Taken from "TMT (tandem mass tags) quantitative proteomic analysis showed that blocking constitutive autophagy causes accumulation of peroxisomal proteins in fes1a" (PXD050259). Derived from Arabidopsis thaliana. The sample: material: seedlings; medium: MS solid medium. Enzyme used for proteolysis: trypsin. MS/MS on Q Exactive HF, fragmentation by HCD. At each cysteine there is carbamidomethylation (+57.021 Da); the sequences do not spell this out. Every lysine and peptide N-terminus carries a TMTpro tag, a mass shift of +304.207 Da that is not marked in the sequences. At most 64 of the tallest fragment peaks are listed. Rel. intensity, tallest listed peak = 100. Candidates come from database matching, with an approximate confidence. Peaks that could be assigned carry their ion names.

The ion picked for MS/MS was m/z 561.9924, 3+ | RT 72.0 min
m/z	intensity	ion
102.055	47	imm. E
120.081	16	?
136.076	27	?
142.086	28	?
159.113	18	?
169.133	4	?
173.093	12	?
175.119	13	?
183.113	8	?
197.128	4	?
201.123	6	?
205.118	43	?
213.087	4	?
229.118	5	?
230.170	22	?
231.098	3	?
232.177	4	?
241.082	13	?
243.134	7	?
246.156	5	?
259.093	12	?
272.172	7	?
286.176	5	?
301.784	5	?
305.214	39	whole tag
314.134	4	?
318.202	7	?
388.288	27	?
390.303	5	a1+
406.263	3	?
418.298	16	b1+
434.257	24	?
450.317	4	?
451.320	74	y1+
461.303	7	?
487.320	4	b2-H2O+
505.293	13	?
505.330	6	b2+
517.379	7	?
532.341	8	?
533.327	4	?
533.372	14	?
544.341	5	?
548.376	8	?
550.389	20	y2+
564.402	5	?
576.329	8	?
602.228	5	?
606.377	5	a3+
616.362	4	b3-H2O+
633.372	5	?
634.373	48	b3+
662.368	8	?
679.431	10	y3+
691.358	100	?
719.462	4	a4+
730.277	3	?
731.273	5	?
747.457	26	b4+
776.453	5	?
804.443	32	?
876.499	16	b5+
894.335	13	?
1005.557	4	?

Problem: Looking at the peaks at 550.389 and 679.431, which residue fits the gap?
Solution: The difference is 129.042, which corresponds to glutamate (E), residue mass 129.043.

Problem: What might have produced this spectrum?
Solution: ISELEEEVK
How sure: 99%

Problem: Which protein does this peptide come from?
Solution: (thale cress) hypothetical protein (AT9943_LOCUS2396, A0A7G2DYM2), residues 99 to 107 (not unique: other genes encoding it, 1).